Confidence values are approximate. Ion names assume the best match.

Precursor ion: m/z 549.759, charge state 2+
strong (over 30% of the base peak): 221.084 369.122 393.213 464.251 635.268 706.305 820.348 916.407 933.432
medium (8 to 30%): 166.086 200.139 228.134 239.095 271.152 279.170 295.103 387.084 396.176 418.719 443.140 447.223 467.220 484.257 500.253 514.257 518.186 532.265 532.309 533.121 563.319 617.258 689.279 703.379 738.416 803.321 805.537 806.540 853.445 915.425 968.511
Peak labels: 166.09 (y1 +F) | 279.17 (y2 +L) | 393.21 (y3 +N) | 464.25 (y4 +A) | 563.32 (y5 +V) | 635.27 (b5) | 706.31 (b6 +A) | 820.35 (b7 +N) | 933.43 (b8 +L) | 447.22 (y4-NH3) | 518.19 (b4-H2O) | 617.26 (b5-H2O) | 689.28 (b6-NH3) | 803.32 (b7-NH3) | 915.43 (b8-H2O) | 916.41 (b8-NH3) | 200.14 (int. NL-CO) | 228.13 (int. NL)
Rank 1: EYNEVANLF (confidence 0.99)
Molecular formula: C50H71N11O17
Theoretical neutral mass: 1097.5029 Da
Matched intensity: 64%
Backbone bonds with an ion: 5 of 8
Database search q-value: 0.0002
Protein match: Protein mono-ADP-ribosyltransferase PARP11 (PARP11, Q9NR21)
Position in protein: 149-157
Organism: Homo sapiens
Precursor neutral mass: 1097.503 Da
Stretches of unproven order: E1-E4

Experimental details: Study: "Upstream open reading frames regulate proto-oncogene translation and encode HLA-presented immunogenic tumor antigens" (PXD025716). The sample originates from Homo sapiens. Sample details: material: CD34-enriched hematopoietic progenitor cells from mobilized blood; clinical group: benign (no hematological malignancy); extract: HLA class I peptides (W6/32 immunoaffinity); method: nano-LC-MS/MS, Orbitrap Fusion Lumos, CID, positive. There was no protease digestion in this experiment. How were the ions fragmented? By CID.